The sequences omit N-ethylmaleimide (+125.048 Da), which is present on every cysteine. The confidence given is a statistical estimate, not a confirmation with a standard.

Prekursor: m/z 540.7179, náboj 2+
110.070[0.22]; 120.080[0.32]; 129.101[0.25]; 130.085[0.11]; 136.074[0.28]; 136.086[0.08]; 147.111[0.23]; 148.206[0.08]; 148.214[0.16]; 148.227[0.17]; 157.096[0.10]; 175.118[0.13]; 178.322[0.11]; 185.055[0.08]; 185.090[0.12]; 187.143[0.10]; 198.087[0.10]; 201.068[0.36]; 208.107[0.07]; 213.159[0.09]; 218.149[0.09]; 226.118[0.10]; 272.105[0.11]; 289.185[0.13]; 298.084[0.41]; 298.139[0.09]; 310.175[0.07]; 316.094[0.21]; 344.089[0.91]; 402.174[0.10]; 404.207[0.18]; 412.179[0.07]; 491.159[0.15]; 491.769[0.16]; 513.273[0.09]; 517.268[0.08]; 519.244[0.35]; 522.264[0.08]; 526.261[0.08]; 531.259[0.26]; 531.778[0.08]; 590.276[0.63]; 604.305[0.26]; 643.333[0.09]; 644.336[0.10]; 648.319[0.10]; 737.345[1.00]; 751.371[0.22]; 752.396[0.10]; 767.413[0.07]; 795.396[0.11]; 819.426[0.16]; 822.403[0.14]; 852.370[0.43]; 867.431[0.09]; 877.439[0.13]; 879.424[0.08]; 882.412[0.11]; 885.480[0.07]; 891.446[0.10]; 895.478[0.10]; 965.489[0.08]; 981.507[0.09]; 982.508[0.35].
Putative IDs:
* CDFADDAAK - very strong, 99%
Mass error: -1.6 ppm; Explained intensity: 46%; Backbone bonds with an ion: 8 of 8; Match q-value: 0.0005; Measured neutral mass: 1079.421 Da
Fragment ions:
y1 +K	147.111
y2 +A	218.149
y3 +A	289.185
y4 +D	404.207
y5 +D	519.244
y6 +A	590.276
y7 +F	737.345
y8 +D	852.370
b2 +CD	344.089
b3 +F	491.159
y1-H2O	129.101
y1-NH3	130.085
a1	201.068
a2	316.094
imm(F)	120.080

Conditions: Organisms in this study: Yarrowia lipolytica and Rhodotorula toruloides. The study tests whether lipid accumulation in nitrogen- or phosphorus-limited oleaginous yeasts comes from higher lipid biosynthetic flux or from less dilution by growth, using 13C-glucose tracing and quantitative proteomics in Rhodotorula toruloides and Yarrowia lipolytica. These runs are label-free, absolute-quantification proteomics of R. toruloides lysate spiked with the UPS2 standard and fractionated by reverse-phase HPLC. Sample details: strain: IFO0880; material: cells; method: label-free data-dependent acquisition, Orbitrap Fusion Lumos. The digest was prepared with trypsin. The peptide ions were fragmented by HCD.